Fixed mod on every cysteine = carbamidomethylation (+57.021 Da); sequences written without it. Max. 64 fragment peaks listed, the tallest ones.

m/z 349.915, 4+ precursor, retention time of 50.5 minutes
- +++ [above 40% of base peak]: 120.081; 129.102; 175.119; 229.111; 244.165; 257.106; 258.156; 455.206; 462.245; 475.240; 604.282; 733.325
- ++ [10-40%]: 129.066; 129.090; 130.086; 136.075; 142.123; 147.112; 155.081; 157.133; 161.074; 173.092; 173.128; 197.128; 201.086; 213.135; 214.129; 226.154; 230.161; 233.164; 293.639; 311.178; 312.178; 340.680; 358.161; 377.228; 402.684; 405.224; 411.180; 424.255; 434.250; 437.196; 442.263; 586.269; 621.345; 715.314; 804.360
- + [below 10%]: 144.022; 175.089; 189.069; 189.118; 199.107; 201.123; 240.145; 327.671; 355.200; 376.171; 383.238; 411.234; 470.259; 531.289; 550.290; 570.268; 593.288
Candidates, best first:
1. RTFGMAEEYHR - 99%
Mods: none | Elemental formula: C60H89N19O18S | Calculated mass: 1395.6354 Da | Matched intensity: 54% | Protein match: Nuclear pore complex protein Nup93 (NUP93, Q8N1F7) | Position in protein: 120-130 | Measured neutral mass: 1395.631 Da
Peak annotations: 120.081 (imm(F)) | 136.075 (imm(Y)) | 161.074 (GM-CO internal) | 173.092 (AE-CO internal) | 175.119 (y1) | 189.069 (GM internal) | 201.086 (AE internal) | 230.161 (a2) | 240.145 (b2-H2O) | 258.156 (b2) | 293.639 (y4-H2O 2+) | 312.178 (y2) | 358.161 (y5-H2O 2+) | 377.228 (a3) | 402.684 (y6 2+) | 405.224 (b3) | 434.250 (a4) | 462.245 (b4) | 475.240 (y3) | 586.269 (y4-H2O) | 593.288 (b5) | 604.282 (y4) | 715.314 (y5-H2O) | 733.325 (y5) | 804.360 (y6)

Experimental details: Organism of origin: Homo sapiens. Sample details: run type: fraction series; strain: HEK293; material: cells; dose: 250 µg peptide; fraction: 06. For digestion, trypsin was used. Fragmented by HCD.